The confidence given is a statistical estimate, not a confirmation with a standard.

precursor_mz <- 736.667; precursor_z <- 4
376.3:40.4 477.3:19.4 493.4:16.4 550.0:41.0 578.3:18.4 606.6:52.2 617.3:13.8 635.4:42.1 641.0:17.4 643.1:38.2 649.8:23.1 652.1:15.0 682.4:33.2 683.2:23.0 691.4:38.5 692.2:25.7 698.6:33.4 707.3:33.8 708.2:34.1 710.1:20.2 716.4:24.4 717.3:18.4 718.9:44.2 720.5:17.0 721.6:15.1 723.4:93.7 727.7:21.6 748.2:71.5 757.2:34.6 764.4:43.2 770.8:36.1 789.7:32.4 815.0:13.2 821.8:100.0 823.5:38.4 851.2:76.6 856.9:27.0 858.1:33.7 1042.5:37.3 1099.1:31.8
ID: [TMT6plex]-NDHLYILLSTLEPTDAGILGTTK[TMT6plex]
How sure: near certain, 99%
Runners-up: none close
Chemical formula: C127[13C]8H221N29[15N]2O41
Monoisotopic mass: 2942.6370 Da
Matched intensity: 45%
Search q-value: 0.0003
Residues whose order the peaks leave open: N1-I6, T10-L11, P13-G17
Ion assignments: 376.3 y1, 477.3 y2, 493.4 b6^2, 550.0 b7^2, 578.3 y3, 606.6 b8^2, 617.3 y4-18, 635.4 y4, 649.8 b9^2, 652.1 y11^2, 716.4 y12^2, 748.2 y5 or b11-18^2, 757.2 b11^2, 821.8 b12^2, 823.5 y14^2, 1042.5 b17^2, 1099.1 b18^2

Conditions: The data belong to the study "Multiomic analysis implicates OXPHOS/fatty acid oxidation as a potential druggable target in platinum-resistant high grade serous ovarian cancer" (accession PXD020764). The sample analysed here came from Homo sapiens. Experimental condition: material: cells; health: high grade serous ovarian cancer; extract: acetyl-lysine peptide enrichment (acetylome); multiplexed conditions: cell line pairs (platinum-sensitive and resistant), carboplatin 8 h, 24 h or vehicle, plus bridge channel. Digest: trypsin. Spectra were acquired by CID fragmentation; the instrument was Orbitrap Fusion. Fragment tolerance: 0.5 m/z.